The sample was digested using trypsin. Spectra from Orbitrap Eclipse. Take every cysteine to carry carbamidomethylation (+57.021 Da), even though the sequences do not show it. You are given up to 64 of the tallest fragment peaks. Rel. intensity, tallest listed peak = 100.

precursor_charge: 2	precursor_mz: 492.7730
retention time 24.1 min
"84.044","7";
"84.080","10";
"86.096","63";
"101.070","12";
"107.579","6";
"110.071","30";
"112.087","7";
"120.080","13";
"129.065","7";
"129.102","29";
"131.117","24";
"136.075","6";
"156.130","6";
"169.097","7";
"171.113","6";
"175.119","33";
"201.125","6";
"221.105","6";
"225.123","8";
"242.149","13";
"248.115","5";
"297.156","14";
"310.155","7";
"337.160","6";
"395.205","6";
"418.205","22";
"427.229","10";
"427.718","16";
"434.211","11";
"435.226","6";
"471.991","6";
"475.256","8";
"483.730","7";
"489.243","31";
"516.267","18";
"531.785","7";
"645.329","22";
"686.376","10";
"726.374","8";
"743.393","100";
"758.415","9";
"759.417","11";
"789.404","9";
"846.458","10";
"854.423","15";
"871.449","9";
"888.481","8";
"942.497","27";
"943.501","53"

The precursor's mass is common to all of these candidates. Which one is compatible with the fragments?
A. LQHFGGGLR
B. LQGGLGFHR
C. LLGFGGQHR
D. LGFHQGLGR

Candidate B: LQGGLGFHR. Ion types: b and y; matched: 4 for A, 6 for B, 2 for C and 3 for D.

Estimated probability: 99%
Explained peaks: 175.119: y1 | 516.267: y4 | 686.376: y6 | 743.393: y7 | 871.449: y8 | 242.149: b2 | 854.423: y8-NH3 | 427.718: y8-NH3^2 | 225.123: b2-NH3 | 171.113: int(GL) | 84.044: Q-NH3 immonium | 86.096: L/I immonium | 101.070: Q immonium | 110.071: H immonium | 112.087: R-NH3 immonium | 120.080: F immonium
Further peaks fit a co-eluting peptide: VPAQHPSLGVAGGER [z=3] - 418.205: y4 | 489.243: y5 | 645.329: y7 | 758.415: y8 | 942.497: y10